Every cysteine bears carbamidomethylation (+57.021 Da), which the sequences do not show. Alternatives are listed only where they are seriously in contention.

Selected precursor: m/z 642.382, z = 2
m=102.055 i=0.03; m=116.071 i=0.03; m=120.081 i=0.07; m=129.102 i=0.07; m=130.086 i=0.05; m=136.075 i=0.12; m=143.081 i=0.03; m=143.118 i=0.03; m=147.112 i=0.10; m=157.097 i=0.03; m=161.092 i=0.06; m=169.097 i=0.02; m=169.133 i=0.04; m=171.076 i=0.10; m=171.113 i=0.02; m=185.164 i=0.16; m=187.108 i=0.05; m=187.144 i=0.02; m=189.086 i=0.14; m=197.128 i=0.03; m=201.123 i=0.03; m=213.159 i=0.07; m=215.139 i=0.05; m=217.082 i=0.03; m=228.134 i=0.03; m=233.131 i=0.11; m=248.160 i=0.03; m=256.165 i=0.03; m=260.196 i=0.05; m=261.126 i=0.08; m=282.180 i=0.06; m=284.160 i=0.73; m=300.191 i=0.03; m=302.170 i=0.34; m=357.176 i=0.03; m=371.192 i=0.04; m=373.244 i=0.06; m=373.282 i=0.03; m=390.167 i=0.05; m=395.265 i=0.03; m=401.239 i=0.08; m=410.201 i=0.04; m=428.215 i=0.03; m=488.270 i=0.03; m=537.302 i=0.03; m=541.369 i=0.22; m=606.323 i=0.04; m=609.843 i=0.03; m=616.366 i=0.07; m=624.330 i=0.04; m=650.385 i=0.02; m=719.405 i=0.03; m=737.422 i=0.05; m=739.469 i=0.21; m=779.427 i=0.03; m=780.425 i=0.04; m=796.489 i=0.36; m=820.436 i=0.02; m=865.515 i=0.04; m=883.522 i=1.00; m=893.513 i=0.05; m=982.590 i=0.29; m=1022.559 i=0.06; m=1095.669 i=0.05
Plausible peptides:
* STLVSGPTPALLK (prob. 0.99)
Modified residues: none
Matched intensity: 77%
Bond coverage: 9 of 12
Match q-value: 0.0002
Precursor neutral mass: 1282.749 Da
Order not shown by the fragments: S1-T2, P7-T8, P9-A10
Fragment annotation: 129.102 is y1-H2O+; 130.086 is y1-NH3+; 147.112 is y1+; 161.092 is a2+; 169.097 is internal-PA; 171.076 is b2-H2O+; 185.164 is internal-LV-CO; 187.108 is internal-VS; 187.144 is internal-TL-CO; 189.086 is b2+; 197.128 is internal-TL-H2O; 213.159 is internal-LV; 215.139 is internal-TL; 260.196 is y2+; 282.180 is internal-PAL; 284.160 is b3-H2O+; 300.191 is internal-LVS; 302.170 is b3+; 373.244 is a4+; 373.282 is y3+; 395.265 is internal-PALL; 401.239 is b4+; 488.270 is b5+; 541.369 is y5+; 624.330 is b7-H2O+; 739.469 is y7+; 796.489 is y8+; 865.515 is y9-H2O+; 883.522 is y9+; 982.590 is y10+; 1095.669 is y11+

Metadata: Sample source (organism): Marchantia polymorpha. Sample details: run type: fraction series; material: thallus with rhizoids; pooled conditions: Tak-1, Tak-2, Mpfer-1, Mpmri-1; extract: strong cation exchange fractionation; fraction: SCX fraction 5. Protease for the digest: trypsin. The fragmentation method was HCD, and the measurements were made on Q Exactive Plus.